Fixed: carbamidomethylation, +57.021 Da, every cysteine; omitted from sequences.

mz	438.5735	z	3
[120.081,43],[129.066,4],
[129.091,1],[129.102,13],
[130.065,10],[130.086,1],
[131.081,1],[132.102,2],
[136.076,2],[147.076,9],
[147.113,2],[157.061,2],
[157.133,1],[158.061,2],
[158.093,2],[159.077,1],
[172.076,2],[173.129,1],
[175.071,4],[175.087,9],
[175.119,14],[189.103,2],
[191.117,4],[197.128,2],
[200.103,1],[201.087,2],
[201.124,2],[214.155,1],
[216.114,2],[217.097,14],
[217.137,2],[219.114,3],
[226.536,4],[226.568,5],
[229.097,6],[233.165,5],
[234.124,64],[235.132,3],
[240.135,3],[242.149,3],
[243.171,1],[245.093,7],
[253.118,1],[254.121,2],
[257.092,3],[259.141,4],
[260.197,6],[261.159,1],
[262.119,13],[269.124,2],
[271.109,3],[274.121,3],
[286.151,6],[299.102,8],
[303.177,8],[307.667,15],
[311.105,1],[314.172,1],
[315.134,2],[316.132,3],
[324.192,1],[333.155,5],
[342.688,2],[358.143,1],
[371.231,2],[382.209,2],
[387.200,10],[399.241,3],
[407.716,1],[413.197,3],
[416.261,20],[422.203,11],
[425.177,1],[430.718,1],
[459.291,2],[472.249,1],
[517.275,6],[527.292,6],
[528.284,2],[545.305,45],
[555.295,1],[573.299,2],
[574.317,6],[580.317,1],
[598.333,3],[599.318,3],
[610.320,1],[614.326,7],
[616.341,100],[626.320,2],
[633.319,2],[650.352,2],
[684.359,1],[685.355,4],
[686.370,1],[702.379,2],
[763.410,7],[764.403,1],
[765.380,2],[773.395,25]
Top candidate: QIISADITSHTK
Match probability: 90%
Modified residues: none | Chemical formula: C56H96N16O20 | Calculated monoisotopic mass: 1312.6987 Da | Explained intensity: 4% | Cleavages seen: 4 of 11 | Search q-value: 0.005 | Source protein: Rad50/SbcC-type AAA domain-containing protein (Ferpe_0566, H9UB07) | Taxon: Fervidobacterium pennivorans | Observed mass: 1312.699 Da | Stretches of unproven order: Q1-I2, I3-I7, S9-T11
Explained peaks: 129.102 (y1-H2O) | 242.149 (b2) | 573.299 (y5) | 147.113 (y1) | 610.320 (b6-H2O) | 214.155 (a2) | 130.086 (y1-NH3) | 472.249 (y4) | 555.295 (y5-H2O)
Probably co-isolated: NFAELQR [z=2] - 175.119 (y1) | 262.119 (b2) | 303.177 (y2) | 333.155 (b3) | 416.261 (y3) | 545.305 (y4) | 616.341 (y5) | 763.410 (y6)

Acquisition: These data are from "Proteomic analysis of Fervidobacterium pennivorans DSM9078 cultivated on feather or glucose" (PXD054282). Species sampled: Fervidobacterium pennivorans DSM 9078. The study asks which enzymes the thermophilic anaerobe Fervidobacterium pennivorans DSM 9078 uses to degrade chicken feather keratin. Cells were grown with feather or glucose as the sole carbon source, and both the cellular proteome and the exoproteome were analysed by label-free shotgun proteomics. Sample details: strain: DSM 9078; genome: CP003260. Proteins were cut into peptides with trypsin. Which instrument? Orbitrap Exploris 480.